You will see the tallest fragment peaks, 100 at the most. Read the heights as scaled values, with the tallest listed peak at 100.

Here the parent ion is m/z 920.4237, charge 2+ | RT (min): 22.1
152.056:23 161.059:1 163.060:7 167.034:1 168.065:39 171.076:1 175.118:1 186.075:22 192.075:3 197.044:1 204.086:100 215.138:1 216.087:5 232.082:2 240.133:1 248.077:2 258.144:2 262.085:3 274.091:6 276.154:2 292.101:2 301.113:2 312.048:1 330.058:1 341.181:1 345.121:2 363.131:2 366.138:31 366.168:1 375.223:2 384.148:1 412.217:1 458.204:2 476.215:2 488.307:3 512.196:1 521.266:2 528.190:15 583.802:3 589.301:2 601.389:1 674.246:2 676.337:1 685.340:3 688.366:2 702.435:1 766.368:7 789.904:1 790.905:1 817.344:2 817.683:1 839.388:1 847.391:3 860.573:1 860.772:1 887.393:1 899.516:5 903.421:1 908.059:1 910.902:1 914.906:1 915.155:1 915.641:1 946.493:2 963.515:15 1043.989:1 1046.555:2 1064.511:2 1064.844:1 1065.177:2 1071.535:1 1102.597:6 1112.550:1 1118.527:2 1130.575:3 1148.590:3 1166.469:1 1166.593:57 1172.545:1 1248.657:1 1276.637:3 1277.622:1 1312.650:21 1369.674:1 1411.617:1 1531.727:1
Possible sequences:
#1 NM(+15.99)TLLVEK with an N-glycan of about 876 Da, composition not settled - 90%
Precursor neutral mass: 1838.833 Da
Identified fragments: 204.086: HexNAc oxonium; 1166.593: Y1; 168.065: HexNAc-2H2O oxonium; 366.138: HexHexNAc oxonium; 186.075: HexNAc-H2O oxonium; 1312.650: Y1+Fuc; 528.190: Hex2HexNAc oxonium; 963.515: Y0; 766.368: Y3^2+; 685.340: Y2^2+; 847.391: Y4^2+; 488.307: y4; 583.802: Y1^2+; 262.085: b2; 458.204: b4-H2O; 276.154: y2; 688.366: b6; 476.215: b4; 375.223: y3; 345.121: b3-H2O; 589.301: b5; 363.131: b3; 258.144: y2-H2O; 601.389: y5; 512.196: HexHexNAcFuc oxonium; 702.435: y6; 215.138: internal-TL; 1531.727: Y3; 412.217: b4-CH4SO; 1369.674: Y2

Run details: Protease for the digest: trypsin. Fragmentation used: HCD.